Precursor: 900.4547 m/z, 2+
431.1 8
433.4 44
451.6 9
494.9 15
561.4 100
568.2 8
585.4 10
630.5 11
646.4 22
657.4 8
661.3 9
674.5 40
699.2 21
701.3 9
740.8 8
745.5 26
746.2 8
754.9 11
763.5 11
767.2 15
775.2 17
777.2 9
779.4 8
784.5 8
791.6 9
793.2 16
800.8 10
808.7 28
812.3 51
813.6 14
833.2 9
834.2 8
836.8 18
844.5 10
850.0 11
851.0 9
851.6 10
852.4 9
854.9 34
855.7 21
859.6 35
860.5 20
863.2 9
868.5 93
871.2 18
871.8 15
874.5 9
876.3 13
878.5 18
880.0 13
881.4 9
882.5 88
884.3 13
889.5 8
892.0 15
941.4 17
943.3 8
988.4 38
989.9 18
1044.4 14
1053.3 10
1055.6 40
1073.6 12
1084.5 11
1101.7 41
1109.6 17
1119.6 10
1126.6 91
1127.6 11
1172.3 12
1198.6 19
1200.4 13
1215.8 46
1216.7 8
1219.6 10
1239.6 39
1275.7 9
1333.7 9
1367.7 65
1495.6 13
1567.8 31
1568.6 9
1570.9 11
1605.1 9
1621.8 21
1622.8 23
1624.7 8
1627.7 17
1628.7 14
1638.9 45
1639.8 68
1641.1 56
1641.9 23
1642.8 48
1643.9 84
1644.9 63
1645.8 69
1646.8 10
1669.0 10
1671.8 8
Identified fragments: 561.4 [b2], 1126.6 [y9], 1367.7 [y11], 812.3 [y6], 1215.8 [b8], 433.4 [b1], 1101.7 [b7], 674.5 [b3], 1055.6 [y8], 1239.6 [y10], 859.6 [b5], 745.5 [b4], 699.2 [y5], 860.5 [b5 13C], 1198.6 [b8-NH3], 941.4 [y7], 1127.6 [y9 13C], 585.4 [y4], 1216.7 [b8 13C], 657.4 [b3-NH3]
Best candidate: [TMTpro]-QQIANELNYSC[Carbamidomethyl]R
ID confidence: 0.99
Molecular formula: C69[13C]7H123N21[15N]2O25S; Monoisotopic mass: 1798.8957 Da; Error: -0.5 ppm; Explained intensity: 32%; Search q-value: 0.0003; Protein's organism: Homo sapiens; Order not shown by the fragments: Y9-R12

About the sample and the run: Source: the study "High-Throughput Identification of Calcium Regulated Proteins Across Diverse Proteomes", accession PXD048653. Species of origin: Homo sapiens. Experimental condition: strain: HEK293T; material: cell lysate, soluble fraction after heating; treatment: thermal gradient 42-62 °C (PISA); fraction: 2. Cleavage enzyme: trypsin. Fragment spectra were generated by CID and measured on Orbitrap Eclipse. Fragments were measured at unit resolution, so match them within 0.5 m/z.